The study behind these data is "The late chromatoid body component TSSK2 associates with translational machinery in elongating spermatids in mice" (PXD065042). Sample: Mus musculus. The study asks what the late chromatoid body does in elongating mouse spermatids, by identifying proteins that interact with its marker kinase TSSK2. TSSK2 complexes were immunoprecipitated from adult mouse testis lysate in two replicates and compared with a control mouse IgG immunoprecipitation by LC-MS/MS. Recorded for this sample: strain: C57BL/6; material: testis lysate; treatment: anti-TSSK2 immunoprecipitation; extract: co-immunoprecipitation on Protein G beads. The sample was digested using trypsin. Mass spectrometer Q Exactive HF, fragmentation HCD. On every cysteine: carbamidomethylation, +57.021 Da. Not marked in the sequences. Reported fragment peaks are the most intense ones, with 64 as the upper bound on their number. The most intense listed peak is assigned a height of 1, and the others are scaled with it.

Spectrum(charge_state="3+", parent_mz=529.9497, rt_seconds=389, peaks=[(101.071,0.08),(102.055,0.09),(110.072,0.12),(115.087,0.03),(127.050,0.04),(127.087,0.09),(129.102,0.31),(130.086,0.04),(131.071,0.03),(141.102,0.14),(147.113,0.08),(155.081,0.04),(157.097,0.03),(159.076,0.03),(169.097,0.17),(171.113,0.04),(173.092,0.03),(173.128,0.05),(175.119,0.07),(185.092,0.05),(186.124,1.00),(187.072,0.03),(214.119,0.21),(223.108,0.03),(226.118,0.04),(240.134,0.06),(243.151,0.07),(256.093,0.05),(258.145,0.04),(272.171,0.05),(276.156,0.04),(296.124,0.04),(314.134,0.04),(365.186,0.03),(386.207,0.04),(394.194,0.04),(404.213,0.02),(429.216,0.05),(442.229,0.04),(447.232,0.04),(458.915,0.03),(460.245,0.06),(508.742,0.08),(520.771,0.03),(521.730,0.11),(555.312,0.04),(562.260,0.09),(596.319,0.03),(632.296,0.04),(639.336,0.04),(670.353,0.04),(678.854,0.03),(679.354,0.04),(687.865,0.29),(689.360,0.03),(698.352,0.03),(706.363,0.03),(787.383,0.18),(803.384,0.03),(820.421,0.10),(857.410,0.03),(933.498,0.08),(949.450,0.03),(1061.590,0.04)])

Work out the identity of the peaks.
mz,ion
147.11,y1
276.16,y2
404.21,y3
820.42,y7
933.50,y8
1061.59,y9
639.34,y11++
687.87,y12++
458.92,y12+++
214.12,b2
129.10,y1-H2O
130.09,y1-NH3
258.15,y2-H2O
386.21,y3-H2O
803.38,y7-NH3
678.85,y12-H2O++
679.35,y12-NH3++
186.12,a2
157.10,int. PS-CO
185.09,int. PS
296.12,int. PSE-H2O
314.13,int. PSE
442.23,int. PSEK
555.31,int. PSEKL
101.07,immonium Q
102.06,immonium E

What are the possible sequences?
1) NVPSEKLNSSKQEK (prob. 99%)